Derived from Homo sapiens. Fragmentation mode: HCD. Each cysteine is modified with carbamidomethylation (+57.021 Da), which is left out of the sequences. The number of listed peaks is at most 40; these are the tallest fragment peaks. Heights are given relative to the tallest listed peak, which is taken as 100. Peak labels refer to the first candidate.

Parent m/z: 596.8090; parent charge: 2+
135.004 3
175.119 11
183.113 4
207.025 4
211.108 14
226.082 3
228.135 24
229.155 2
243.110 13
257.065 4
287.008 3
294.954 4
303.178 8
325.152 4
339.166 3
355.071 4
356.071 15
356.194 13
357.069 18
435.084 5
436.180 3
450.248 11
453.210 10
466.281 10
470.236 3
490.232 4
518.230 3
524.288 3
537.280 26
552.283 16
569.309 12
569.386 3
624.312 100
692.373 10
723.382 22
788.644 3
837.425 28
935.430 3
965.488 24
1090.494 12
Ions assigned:
mz,ion
175.119,y1 +R
303.178,y2 +Q
450.248,y3 +F
537.280,y4 +S
624.312,y5 +S
723.382,y6 +V
837.425,y7 +N
965.488,y8 +Q
228.135,b2 +LN
356.194,b3 +Q
470.236,b4 +N
569.309,b5 +V
211.108,b2-NH3
339.166,b3-NH3
453.210,b4-NH3
552.283,b5-NH3
243.110,internal-NQ
Candidates, best first:
* LNQNVSSFQR - high
Precursor error: +3.2 ppm
Explained intensity: 73%
Taxon: Homo sapiens
Measured neutral mass: 1191.603 Da
Residues the ladder does not order: L1-N2